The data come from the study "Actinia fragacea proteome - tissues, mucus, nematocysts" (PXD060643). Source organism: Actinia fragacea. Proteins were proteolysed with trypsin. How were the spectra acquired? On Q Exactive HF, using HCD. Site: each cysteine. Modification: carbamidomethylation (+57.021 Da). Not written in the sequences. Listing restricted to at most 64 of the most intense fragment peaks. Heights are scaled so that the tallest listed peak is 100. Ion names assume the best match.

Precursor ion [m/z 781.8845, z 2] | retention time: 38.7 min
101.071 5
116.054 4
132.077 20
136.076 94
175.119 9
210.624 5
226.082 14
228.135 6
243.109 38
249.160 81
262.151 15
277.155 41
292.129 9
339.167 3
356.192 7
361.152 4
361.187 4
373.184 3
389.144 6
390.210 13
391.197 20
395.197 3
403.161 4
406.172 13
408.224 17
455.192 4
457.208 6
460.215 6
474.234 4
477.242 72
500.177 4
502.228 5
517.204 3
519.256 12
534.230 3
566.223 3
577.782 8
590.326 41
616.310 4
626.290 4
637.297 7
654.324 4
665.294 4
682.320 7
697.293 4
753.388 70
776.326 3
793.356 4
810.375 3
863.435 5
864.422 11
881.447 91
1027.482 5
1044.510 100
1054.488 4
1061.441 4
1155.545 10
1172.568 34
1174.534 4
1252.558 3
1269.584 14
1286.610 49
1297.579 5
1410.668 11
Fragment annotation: imm(Q) = 101.071, imm(Y) = 136.076, y1 = 175.119, internal-LN = 228.135, internal-NQ = 243.109, a2 = 249.160, y2 = 262.151, b2 = 277.155, internal-QY = 292.129, internal-LNQ = 356.192, b3-H2O = 373.184, y3 = 390.210, b3 = 391.197, internal-NQY = 406.172, internal-YQY = 455.192, y4-NH3 = 460.215, y4 = 477.242, b4-NH3 = 502.228, b4 = 519.256, internal-NQYQ = 534.230, y9-H2O++ = 577.782, y5 = 590.326, a5 = 654.324, b5-NH3 = 665.294, b5 = 682.320, y6 = 753.388, b6-NH3 = 793.356, b6 = 810.375, y7-H2O = 863.435, y7-NH3 = 864.422, y7 = 881.447, y8-NH3 = 1027.482, y8 = 1044.510, b9-H2O = 1155.545, y9 = 1172.568, y10-NH3 = 1269.584, y10 = 1286.610
Hits:
1. YLNQYQYISQSR (very high)
Molecular formula: C70H103N19O22
Monoisotopic mass: 1561.7525 Da
Precursor error: +1.2 ppm
Cleavages seen: 10 of 11
Source protein: 50 kDa hatching enzyme-like (LOC116289243, A0A6P8HHB5)